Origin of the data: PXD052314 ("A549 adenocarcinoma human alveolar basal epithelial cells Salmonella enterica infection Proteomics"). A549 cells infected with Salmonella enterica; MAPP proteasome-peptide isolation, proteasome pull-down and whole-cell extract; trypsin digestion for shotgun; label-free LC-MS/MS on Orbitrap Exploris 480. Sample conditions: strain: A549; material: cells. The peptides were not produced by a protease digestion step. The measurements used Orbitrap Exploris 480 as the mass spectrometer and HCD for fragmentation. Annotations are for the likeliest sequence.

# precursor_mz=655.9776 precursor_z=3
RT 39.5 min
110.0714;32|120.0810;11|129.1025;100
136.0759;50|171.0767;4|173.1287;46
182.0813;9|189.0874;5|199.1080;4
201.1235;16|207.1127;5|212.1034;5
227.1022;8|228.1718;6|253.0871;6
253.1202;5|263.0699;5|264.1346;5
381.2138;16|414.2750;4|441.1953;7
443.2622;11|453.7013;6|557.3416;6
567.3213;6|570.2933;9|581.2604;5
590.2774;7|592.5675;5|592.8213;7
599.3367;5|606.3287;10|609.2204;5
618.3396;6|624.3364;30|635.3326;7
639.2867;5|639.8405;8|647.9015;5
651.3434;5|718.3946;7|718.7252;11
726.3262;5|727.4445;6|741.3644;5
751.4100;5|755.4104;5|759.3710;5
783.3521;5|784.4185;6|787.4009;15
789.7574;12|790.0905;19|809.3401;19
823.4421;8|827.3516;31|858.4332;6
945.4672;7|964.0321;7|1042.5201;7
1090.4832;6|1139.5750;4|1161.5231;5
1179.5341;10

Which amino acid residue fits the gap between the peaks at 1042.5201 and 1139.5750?
Subtraction gives 97.0549, which matches the residue mass of proline (P) (97.0528).

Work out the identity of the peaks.
182.0813 = y1 +Y, 253.1202 = y2 +A, 381.2138 = y3 +K, 567.3213 = y5 +SV, 624.3364 = y6 +G, 787.4009 = y7 +Y, 858.4332 = y8 +A, 945.4672 = y9 +S, 1042.5201 = y10 +P, 1139.5750 = y11 +P, 570.2933 = y11++, 201.1235 = b2 +SL, 827.3516 = b8, 1179.5341 = b12, 606.3287 = y6-H2O, 809.3401 = b8-H2O, 453.7013 = b9-H2O++, 1090.4832 = b11-H2O, 1161.5231 = b12-H2O, 581.2604 = b12-H2O++, 173.1287 = a2, 171.0767 = int. ST-H2O, 189.0874 = int. ST, 199.1080 = int. TP, 228.1718 = int. VK, 110.0714 = imm. H, 136.0759 = imm. Y

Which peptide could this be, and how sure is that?
#1 SLEGDHSTPPSAYGSVKAY, 99%

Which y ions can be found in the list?
y1, y2, y3, y5, y6, y7, y8, y9, y10 and y11.

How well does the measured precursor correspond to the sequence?
Using the theoretical m/z of 655.9778, one obtains an error of -0.3 ppm.

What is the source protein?
Annexin A2 (ANXA2, P07355, Homo sapiens), residues 12 to 30 (not unique: other genes encoding it, 1).

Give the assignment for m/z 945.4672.
m/z 945.4672 is due to y9, that is, the last 9 residues (SAYGSVKAY), charge 1+.